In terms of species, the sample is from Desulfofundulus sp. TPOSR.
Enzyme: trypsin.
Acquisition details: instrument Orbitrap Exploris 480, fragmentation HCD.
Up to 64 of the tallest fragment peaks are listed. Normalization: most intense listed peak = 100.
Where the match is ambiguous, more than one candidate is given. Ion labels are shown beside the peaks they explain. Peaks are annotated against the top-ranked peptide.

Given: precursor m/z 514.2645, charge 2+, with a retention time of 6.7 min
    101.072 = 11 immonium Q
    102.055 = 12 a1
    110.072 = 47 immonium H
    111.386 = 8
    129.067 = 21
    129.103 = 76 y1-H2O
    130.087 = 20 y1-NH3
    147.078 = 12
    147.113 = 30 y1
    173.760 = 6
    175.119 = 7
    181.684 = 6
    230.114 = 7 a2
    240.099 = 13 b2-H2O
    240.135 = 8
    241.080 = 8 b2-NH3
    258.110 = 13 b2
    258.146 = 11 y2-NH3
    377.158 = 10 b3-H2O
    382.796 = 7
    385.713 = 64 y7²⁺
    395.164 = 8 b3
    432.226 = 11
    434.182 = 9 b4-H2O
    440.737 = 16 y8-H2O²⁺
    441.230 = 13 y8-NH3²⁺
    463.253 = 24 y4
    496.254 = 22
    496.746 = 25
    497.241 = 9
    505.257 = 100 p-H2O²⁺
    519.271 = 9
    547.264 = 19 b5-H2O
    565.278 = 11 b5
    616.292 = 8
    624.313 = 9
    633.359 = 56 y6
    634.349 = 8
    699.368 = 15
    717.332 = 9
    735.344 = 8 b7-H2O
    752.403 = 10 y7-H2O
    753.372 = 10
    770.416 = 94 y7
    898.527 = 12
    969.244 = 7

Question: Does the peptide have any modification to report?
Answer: No, none.

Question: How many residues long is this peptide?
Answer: The peptide is 9 residues long.

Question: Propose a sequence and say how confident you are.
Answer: EQHGLSTQK
Certainty: fairly high
Alternatives: -

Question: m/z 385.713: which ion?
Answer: m/z 385.713 corresponds to y7²⁺, i.e. the last 7 residues (HGLSTQK), charge 2+.